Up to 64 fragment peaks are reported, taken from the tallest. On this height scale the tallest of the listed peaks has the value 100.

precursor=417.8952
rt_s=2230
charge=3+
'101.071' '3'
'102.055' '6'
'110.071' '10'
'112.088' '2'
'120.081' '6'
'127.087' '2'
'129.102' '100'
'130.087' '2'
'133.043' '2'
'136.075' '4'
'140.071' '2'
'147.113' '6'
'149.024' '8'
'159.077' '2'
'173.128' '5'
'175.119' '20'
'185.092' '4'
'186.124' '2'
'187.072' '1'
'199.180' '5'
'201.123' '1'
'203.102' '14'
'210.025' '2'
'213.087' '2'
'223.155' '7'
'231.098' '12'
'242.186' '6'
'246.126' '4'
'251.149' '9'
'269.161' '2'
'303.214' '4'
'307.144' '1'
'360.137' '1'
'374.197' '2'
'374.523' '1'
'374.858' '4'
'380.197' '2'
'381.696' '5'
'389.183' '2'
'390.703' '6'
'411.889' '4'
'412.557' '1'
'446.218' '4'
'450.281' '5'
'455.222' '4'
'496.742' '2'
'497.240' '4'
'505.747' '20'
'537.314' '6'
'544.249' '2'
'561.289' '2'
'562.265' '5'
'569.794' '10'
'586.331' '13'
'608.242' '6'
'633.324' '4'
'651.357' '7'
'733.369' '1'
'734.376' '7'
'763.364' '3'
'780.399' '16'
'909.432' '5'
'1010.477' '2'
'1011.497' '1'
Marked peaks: 175.119 y1 +R, 303.214 y2 +K, 450.281 y3 +F, 537.314 y4 +S, 269.161 y4 2+, 651.357 y5 +N, 780.399 y6 +E, 390.703 y6 2+, 909.432 y7 +E, 455.222 y7 2+, 1010.477 y8 +T, 505.747 y8 2+, 569.794 y9 2+ +K, 380.197 y9 3+, 242.186 b2 +LK, 763.364 y6-NH3, 381.696 y6-H2O 2+, 446.218 y7-H2O 2+, 496.742 y8-H2O 2+, 497.240 y8-NH3 2+, 561.289 y9-NH3 2+, 411.889 parent-H2O 3+, 360.137 internal-TEE, 102.055 Imm-E, 112.088 Imm-R-NH3, 120.081 Imm-F
Suggested sequence: LKTEENSFKR
Assignment confidence: near certain
Next best: none close
Modifications: none
Elemental formula: C54H90N16O18
Monoisotopic mass: 1250.6619 Da
Intensity explained: 37%
Protein's organism: Homo sapiens
Observed mass: 1250.664 Da

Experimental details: Organism: Homo sapiens. Conditions of this sample: strain: primary erythroid progenitor (CFU-E) cells; material: whole cell lysate; clinical group: healthy donor; treatment: unstimulated, growth factor deprived; method: label-free LC-MS/MS, Q Exactive. The proteins were cleaved with trypsin. The technique used to fragment the peptides was HCD.